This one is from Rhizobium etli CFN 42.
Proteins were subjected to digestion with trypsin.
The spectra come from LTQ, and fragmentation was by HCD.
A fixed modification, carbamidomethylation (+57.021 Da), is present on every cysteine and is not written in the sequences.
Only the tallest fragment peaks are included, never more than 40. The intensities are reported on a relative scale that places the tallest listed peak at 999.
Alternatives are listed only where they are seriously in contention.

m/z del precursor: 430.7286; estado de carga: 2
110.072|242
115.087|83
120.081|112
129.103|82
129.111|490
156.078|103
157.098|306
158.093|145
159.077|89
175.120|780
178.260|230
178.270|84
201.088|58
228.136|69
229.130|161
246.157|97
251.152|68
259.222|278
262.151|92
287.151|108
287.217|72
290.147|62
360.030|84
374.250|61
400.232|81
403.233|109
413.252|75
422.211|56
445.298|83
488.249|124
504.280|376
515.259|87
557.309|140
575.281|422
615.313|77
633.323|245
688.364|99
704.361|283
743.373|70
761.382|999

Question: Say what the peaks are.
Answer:
y1 +R 175.120
y2 +D 290.147
y3 +L 403.233
y4 +T 504.280
y5 +E 633.323
y6 +A 704.361
y7 +G 761.382
b2 +VG 157.098
b3 +A 228.136
y1-NH3 158.093
y5-H2O 615.313
y7-H2O 743.373
a2 129.103
int. AE 201.088

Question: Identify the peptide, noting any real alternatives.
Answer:
1) VGAETLDR (secure, 99%)

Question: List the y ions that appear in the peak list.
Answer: y1, y2, y3, y4, y5, y6 and y7.

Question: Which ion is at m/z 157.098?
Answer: Peak m/z 157.098 -> b2: the first 2 residues (VG), charge 1+.

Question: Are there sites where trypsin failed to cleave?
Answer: No site was missed.